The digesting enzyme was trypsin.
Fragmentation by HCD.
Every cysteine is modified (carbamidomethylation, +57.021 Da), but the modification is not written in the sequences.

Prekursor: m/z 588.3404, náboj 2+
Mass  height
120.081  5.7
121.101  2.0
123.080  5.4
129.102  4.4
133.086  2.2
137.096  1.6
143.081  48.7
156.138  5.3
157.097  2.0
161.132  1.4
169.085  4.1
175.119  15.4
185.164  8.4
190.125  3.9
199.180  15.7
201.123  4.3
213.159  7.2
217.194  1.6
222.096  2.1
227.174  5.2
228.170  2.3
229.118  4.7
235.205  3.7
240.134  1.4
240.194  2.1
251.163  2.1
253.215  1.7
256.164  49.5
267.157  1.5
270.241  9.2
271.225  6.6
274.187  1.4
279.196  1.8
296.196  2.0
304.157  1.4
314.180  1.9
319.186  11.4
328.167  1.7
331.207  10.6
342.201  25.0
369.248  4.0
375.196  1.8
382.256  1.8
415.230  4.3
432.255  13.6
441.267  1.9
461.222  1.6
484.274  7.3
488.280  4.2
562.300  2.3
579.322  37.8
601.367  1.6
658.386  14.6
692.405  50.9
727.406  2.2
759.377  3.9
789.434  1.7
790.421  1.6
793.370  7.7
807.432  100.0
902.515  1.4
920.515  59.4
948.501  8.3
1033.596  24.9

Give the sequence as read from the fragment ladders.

Converting the precursor at m/z 588.3404 (2+) to neutral mass gives 1174.666 Da.

y series from the C-terminal end, starting value H2O + H+ (19.018):
y1 175.119: +156.101 = R
y2 274.187: +99.068 = V
y3 331.207: +57.020 = G
y4 432.255: +101.048 = T
y5 579.322: +147.067 = F
y6 692.405: +113.083 = L/I
y7 807.432: +115.027 = D
y8 920.515: +113.083 = L/I
y9 1033.596: +113.081 = L/I
Last y ion to MH+: 142.08 = a gap consistent with A + A

b ladder as read from the N-terminus, with a proton (1.007) as the base:
b ion 143.081: +142.074 = a gap consistent with A + A
b ion 256.164: +113.083 = L/I
b ion 369.248: +113.084 = L/I
b ion 484.274: +115.026 = D

Sequence with mass gaps: (142.074 Da)LLDLFTGVR. L is written for L/I.

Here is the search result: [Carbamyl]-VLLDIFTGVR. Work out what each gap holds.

142.074 Da is [Carbamyl]-V, whose residues add up to 142.074.
Its calculated mass is 1174.671 Da, and the precursor gives 1174.666.

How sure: near certain
Marked peaks: 807.432 = y7; 920.515 = y8; 692.405 = y6; 256.164 = b2; 143.081 = b1; 579.322 = y5; 342.201 = internal-LLD; 1033.596 = y9; 199.180 = internal-LL-CO; 175.119 = y1; 432.255 = y4; 331.207 = y3; 484.274 = b4; 120.081 = Imm-F; 227.174 = internal-LL; 229.118 = internal-LD; 129.102 = internal-GV-CO; 415.230 = y4-NH3; 201.123 = internal-LD-CO; 369.248 = b3; 562.300 = y5-NH3; 228.170 = a2; 157.097 = internal-GV; 314.180 = y3-NH3; 274.187 = y2